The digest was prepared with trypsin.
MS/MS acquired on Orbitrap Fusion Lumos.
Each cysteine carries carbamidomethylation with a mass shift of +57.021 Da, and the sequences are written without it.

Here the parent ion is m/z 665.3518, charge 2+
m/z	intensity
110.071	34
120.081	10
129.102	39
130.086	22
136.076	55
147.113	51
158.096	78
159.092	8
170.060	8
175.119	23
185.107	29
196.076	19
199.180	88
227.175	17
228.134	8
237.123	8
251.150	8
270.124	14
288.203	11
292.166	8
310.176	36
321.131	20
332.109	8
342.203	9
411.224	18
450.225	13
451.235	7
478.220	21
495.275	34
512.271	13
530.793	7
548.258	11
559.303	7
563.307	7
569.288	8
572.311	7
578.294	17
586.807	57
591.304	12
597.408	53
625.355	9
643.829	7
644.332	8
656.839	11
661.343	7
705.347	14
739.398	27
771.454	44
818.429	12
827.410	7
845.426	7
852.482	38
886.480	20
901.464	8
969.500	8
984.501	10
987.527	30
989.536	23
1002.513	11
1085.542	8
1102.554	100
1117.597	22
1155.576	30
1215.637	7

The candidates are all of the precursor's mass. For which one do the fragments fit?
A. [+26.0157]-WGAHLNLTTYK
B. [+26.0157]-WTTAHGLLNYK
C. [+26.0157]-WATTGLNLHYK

A

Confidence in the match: 85%
Fragment matches: [(136.076, "Y immonium"), (147.113, "y1"), (129.102, "y1-18"), (852.482, "y7"), (310.176, "y2"), (110.071, "H immonium"), (495.275, "y8^2"), (185.107, "a1"), (739.398, "y6"), (989.536, "y8"), (1117.597, "y10"), (130.086, "y1-17"), (478.220, "b4"), (411.224, "y3"), (705.347, "b6"), (270.124, "b2"), (450.225, "a4"), (512.271, "y4"), (818.429, "b7"), (591.304, "b5"), (656.839, "precursor-17^2"), (1002.513, "b9-18"), (625.355, "y5"), (159.092, "W immonium"), (292.166, "y2-18"), (901.464, "b8-18"), (559.303, "y10^2"), (530.793, "y9^2"), (563.307, "a5"), (451.235, "b8-18^2")]